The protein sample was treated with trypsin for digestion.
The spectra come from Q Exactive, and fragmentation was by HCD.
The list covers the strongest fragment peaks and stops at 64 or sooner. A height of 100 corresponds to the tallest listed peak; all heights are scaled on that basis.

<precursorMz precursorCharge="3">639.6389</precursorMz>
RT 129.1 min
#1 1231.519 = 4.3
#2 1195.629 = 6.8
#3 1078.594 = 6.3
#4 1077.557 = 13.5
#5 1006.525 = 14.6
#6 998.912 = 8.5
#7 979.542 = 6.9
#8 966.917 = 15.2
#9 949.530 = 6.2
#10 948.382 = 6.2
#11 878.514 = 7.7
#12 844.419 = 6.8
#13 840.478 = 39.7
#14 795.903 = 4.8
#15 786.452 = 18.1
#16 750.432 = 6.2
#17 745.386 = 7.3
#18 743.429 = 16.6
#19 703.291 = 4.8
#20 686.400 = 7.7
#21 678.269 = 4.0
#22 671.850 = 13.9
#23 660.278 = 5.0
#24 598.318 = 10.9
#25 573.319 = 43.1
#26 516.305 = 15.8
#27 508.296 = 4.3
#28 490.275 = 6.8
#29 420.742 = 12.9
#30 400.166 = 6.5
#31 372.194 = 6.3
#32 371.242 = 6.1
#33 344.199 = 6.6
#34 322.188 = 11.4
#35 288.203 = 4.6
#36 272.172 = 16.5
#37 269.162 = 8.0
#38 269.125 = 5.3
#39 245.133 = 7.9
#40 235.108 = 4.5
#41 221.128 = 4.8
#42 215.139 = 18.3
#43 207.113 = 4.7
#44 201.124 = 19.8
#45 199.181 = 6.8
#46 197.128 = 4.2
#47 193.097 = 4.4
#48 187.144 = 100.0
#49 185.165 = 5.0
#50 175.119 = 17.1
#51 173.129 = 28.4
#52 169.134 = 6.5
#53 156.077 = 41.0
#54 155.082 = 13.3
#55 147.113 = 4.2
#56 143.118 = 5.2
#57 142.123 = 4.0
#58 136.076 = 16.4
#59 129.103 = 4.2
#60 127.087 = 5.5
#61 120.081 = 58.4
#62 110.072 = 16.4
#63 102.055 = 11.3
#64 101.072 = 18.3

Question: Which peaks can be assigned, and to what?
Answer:
175.119	y1 +R
516.305	y4 +PLM
573.319	y5 +G
686.400	y6 +I
743.429	y7 +G
840.478	y8 +P
420.742	y8++
400.166	b4
660.278	b6 +PY
948.382	b9 +SSN
1231.519	b12 +EPG
269.125	internal PGN
102.055	Imm-E
136.076	Imm-Y

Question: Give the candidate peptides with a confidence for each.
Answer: MPGNPYSSNEPGIGPLMR - confident

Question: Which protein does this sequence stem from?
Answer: E3 ubiquitin-protein ligase UBR4 (UBR4, Q5T4S7, Homo sapiens), residues 4367 to 4384 (not unique: other genes encoding it, 18).

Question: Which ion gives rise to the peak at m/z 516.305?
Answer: The annotation at m/z 516.305 is y4, which stands for the last 4 residues (PLMR), charge 1+.